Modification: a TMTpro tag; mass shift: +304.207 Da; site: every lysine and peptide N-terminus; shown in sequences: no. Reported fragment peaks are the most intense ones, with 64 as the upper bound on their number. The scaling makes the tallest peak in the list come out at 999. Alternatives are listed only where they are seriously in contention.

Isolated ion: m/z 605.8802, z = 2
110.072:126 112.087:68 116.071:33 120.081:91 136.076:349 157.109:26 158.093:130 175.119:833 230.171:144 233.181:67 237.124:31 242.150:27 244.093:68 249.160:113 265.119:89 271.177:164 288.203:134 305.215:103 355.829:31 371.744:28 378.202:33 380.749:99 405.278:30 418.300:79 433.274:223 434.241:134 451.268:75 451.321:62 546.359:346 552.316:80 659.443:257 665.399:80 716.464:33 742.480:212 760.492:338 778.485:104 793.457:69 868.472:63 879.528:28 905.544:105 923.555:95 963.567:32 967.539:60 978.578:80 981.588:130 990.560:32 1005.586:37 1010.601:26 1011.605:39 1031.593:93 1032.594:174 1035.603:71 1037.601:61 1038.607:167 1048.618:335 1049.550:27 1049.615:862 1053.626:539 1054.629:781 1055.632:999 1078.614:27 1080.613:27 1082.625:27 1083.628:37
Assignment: QLLTYIR, highly likely
Elemental formula: C50[13C]7H96N12[15N]2O14
Calculated monoisotopic mass: 1209.7406 Da
Matched intensity: 40%
Bond coverage: 6 of 6
Order taken from the database: none
Ions assigned:
ion	m/z
immonium R-NH3	112.087
immonium Y	136.076
y1-H2O	157.109
y1-NH3	158.093
y1	175.119
y2-NH3	271.177
y2	288.203
tag ion	305.215
int LTY	378.202
a1	405.278
b1	433.274
y3-NH3	434.241
y3	451.268
b2	546.359
y4	552.316
b3	659.443
y5	665.399
b4-H2O	742.480
b4	760.492
y6	778.485
b5-H2O	905.544
b5	923.555

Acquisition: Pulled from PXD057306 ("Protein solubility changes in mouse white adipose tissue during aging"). Organism(s): Mus musculus. Experimental condition: run type: fraction series; material: white adipose tissue; fraction: basic pH reverse phase fraction 40. Digestion: trypsin. Mass spectrometer Q Exactive HF, fragmentation HCD.